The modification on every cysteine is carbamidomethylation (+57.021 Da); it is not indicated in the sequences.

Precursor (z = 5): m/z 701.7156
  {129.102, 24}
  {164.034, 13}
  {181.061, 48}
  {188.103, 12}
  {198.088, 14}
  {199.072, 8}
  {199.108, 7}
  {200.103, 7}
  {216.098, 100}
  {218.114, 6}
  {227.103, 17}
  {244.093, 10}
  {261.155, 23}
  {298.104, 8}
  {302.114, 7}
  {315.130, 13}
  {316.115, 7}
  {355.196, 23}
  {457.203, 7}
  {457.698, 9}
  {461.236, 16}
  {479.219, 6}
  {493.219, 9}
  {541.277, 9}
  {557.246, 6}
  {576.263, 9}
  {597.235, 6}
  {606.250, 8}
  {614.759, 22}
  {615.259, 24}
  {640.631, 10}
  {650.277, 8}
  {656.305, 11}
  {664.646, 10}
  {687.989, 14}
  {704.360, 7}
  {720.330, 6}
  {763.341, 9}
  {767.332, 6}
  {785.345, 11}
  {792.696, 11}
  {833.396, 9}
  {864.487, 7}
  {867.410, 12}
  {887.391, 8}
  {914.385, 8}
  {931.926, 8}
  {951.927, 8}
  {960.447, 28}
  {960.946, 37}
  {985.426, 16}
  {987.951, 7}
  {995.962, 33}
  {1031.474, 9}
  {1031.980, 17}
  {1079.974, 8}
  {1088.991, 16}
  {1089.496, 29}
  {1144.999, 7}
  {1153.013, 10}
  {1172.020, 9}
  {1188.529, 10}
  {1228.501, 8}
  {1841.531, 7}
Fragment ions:
y1-H2O	129.102
a2	188.103
b2-H2O	198.088
b2-NH3	199.072
internal-PE-CO	199.108
internal-AQ	200.103
b2	216.098
internal-PE	227.103
internal-QD	244.093
y2	261.155
internal-GEE-H2O	298.104
internal-WD	302.114
internal-AQD	315.130
internal-GEE	316.115
internal-PEK	355.196
y4	461.236
internal-PEKW	541.277
y5	576.263
y16+++	640.631
internal-PEKWD	656.305
y18+++	687.989
y6	704.360
internal-PEKWDE	785.345
y21+++	792.696
y7	833.396
y14++	867.410
y15++	931.926
y16-NH3++	951.927
y16++	960.447
y16++ M+1	960.946
y17++	995.962
y18++	1031.474
y18++ M+1	1031.980
y19-H2O++	1079.974
y19++	1088.991
y19++ M+1	1089.496
y20++	1153.013
y21++	1188.529
Top candidate: SQPEKWDEEAQDAAGEEEKEQEKEKDAENK
Chance of being right: 0.90
Runners-up: n/a
Mods: none; Calculated mass: 3503.5448 Da; Precursor mass error: -0.9 ppm; Intensity explained: 69%; Source protein: Cancer/testis antigen 47A (CT47A1, Q5JQC4); Taxon: Homo sapiens; Order not fixed by the main ion series: S1-Q2, P3-E9, E17-K23, A27-E28, N29-K30

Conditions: Sample species: Homo sapiens. The sample: clinical group: histologically normal; time: adult; material: testis; extract: basic reversed-phase peptide fractionation; method: basic reversed-phase fractionation, LTQ Orbitrap Elite; fraction: 08. For digestion, trypsin was used. The data were collected using HCD fragmentation.